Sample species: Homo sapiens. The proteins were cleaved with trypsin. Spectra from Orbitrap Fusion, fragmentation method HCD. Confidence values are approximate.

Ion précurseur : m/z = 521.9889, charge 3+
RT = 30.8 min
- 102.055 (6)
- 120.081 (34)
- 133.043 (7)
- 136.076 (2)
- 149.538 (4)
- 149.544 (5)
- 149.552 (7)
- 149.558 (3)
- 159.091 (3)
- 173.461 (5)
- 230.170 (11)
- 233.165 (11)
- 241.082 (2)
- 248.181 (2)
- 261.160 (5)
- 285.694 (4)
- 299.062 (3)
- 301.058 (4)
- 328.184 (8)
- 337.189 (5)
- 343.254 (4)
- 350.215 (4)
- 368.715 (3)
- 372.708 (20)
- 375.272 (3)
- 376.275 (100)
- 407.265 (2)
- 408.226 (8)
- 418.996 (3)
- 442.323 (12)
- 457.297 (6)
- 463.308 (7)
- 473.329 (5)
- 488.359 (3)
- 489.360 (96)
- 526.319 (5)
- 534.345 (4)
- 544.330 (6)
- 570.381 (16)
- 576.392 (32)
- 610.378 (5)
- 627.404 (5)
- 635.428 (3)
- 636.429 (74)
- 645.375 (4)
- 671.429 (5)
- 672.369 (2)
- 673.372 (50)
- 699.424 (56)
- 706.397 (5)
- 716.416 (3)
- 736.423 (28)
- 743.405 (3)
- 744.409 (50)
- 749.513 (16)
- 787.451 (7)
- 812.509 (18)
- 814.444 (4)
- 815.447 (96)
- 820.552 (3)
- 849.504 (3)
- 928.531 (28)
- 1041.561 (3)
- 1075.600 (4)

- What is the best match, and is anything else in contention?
  1) (tmt)-VGASEAALFLK(tmt) (99%)

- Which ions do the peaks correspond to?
  - imm E, 102.055
- imm F, 120.081
- cleaved tag, 230.170
- int(LF-CO), 233.165
- int(LF), 261.160
- y1, 376.275
- b3, 457.297
- y2, 489.360
- b4-H2O, 526.319
- b4, 544.330
- y3, 636.429
- a5, 645.375
- b5, 673.372
- a6, 716.416
- b6, 744.409
- y4, 749.513
- a7, 787.451
- b7, 815.447
- y5, 820.552
- b8, 928.531
- b9, 1075.600

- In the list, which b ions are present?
  b3, b4, b5, b6, b7, b8 and b9.